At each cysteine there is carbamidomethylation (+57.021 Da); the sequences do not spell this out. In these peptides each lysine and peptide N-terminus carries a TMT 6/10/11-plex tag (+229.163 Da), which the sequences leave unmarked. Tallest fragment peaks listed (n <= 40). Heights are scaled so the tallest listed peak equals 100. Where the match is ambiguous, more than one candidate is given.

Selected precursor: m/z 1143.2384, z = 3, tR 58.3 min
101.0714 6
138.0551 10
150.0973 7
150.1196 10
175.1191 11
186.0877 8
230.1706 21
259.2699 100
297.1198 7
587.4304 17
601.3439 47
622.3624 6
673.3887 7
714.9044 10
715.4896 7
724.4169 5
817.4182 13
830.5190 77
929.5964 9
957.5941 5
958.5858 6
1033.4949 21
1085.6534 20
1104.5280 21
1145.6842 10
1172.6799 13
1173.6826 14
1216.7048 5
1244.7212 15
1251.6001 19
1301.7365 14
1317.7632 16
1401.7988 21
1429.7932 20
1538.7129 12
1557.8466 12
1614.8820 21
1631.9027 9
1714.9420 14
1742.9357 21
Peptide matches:
* KQNQQSAGQQ[+0.9840]GQFGTEFASETDAQQVR - 45%
* KQNQQSAGQQGQFGTEFASETDAQQVR selected as M+1 - 20%
* KQNQQSAGQ[+0.9840]QGQFGTEFASETDAQQVR - 15%
* KQN[+0.9840]QQSAGQQGQFGTEFASETDAQQVR - 10%
Taxon: Bacillus subtilis; Measured neutral mass: 3426.693 Da
Peak assignments under the best match: 175.1191 y1, 601.3439 y5, 817.4182 y7, 1033.4949 y9, 1104.5280 y10, 1251.6001 y11, 1538.7129 y14, 587.4304 b1, 715.4896 b2, 957.5941 b4, 1085.6534 b5, 1172.6799 b6, 622.3624 b7^2+, 714.9044 b9^2+, 1557.8466 b10, 1614.8820 b11, 1742.9357 b12, 929.5964 a4, 186.0877 GQ internal, 101.0714 imm. Q, 230.1706 whole tag, 1173.6826 b6 isotope

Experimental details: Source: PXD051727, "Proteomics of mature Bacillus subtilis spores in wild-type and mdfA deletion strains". The sample derives from Bacillus subtilis PY79. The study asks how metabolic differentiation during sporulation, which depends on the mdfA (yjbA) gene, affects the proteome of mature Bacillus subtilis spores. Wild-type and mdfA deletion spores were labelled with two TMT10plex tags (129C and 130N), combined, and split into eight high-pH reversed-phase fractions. Sample details: strain: PY79; material: mature spores; extract: high pH reversed-phase peptide fraction; fraction: 3. Enzyme used for proteolysis: trypsin. Analysis was carried out on Orbitrap Fusion.